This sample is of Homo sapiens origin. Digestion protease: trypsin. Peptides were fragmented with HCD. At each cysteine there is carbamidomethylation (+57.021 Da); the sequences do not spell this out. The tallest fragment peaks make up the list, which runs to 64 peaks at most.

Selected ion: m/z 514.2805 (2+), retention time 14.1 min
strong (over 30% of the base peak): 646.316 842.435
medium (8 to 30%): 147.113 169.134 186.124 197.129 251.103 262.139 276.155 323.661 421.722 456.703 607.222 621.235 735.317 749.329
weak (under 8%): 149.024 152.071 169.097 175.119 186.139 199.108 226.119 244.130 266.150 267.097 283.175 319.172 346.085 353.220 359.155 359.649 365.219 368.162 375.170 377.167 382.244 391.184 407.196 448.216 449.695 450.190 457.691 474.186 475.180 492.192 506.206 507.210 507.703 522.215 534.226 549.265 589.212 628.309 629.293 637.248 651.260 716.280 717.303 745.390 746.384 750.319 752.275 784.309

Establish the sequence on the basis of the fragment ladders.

Given a precursor m/z of 514.2805 and a charge of 2+, the neutral mass equals 1026.546 Da.

y ions, from the C-terminus, starting at water plus a proton (19.018):
y1 175.119: +156.101 = R
y3 319.172: +144.053 = a gap that could be G + S
y4 448.216: +129.044 = maybe E
y5 549.265: +101.049 = T
y6 646.316: +97.051 = P
y7 745.390: +99.074 = V
y8 842.435: +97.045 = P
Remaining mass between the last y ion and MH+: 185.12 = a gap that could be G + K

b series from the N-terminal end, starting value H+ (1.007):
b2 186.124: +185.117 = a gap that could be G + K
b3 283.175: +97.051 = P
b4 382.244: +99.069 = V

Together the steps give <185.117>PVPT<129.044><144.053>R, with each open stretch written as its mass.

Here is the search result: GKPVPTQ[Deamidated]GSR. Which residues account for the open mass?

GK accounts for the 185.117 gap (calc. 185.116).
Q[Deamidated] accounts for the 129.044 gap (calc. 129.043).
GS accounts for the 144.053 gap (calc. 144.053).
Whole peptide: calculated 1026.546 Da, measured 1026.546.

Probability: 99%
Marked peaks: 169.097 -> b2-NH3, 169.134 -> internal-PV-CO, 175.119 -> y1, 186.124 -> b2, 197.129 -> internal-PV, 199.108 -> internal-PT, 266.150 -> b3-NH3, 283.175 -> b3, 319.172 -> y3, 323.661 -> y6(2+), 365.219 -> b4-NH3, 382.244 -> b4, 421.722 -> y8(2+), 448.216 -> y4, 549.265 -> y5, 628.309 -> y6-H2O, 629.293 -> y6-NH3, 646.316 -> y6, 745.390 -> y7, 842.435 -> y8